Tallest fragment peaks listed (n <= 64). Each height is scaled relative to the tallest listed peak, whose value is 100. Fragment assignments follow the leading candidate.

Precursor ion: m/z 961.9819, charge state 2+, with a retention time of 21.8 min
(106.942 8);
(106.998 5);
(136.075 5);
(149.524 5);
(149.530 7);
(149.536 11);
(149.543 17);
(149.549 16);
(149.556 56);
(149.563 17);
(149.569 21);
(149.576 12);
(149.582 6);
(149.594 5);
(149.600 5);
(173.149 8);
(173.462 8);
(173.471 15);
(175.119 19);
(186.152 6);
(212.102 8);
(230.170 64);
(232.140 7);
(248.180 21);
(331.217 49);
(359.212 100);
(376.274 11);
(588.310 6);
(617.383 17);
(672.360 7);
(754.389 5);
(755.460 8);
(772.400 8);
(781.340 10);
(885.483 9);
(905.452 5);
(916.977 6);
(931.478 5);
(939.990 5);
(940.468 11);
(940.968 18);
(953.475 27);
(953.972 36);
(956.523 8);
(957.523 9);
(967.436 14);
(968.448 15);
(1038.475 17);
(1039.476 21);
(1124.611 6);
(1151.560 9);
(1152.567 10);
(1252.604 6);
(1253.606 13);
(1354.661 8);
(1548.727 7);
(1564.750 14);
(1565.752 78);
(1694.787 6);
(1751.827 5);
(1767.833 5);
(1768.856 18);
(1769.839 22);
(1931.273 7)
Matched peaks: {"175.119": "y1", "781.340": "y6", "967.436": "y8", "1038.475": "y9", "1151.560": "y10", "1252.604": "y11", "1564.750": "y14", "359.212": "b1", "772.400": "b5", "885.483": "b6", "956.523": "b7", "754.389": "b5-H2O", "1124.611": "b9-H2O", "331.217": "a1", "953.475": "prec-NH3++", "230.170": "tag ion", "953.972": "prec-NH3++ M+1", "957.523": "b7 M+1", "968.448": "y8 M+1", "1039.476": "y9 M+1", "1152.567": "y10 M+1"}
Top candidate: [TMT6plex]-EPNTTLASVANC[Carbamidomethyl]NFR
Confidence: very high
Lower-ranked matches: none in contention
Formula: C78[13C]4H132N23[15N]O27S
Precursor mass error: -1.4 ppm
Share of listed intensity explained: 46%
Backbone bonds with an ion: 7 of 14
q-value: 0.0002
Species: Chaetomium thermophilum
Measured neutral mass: 1921.949 Da

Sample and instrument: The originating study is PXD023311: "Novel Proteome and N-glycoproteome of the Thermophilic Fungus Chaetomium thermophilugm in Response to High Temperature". Species sampled: Thermochaetoides thermophila. Sample details: strain: CGMCC 3.17990; material: mycelium; medium: CCM medium; time: 3 days growth; temperature: 30, 50 and 55 °C mixed in one TMT set; fraction: 9. Proteins were cut into peptides with trypsin. MS/MS on Q Exactive Plus, fragmentation by HCD.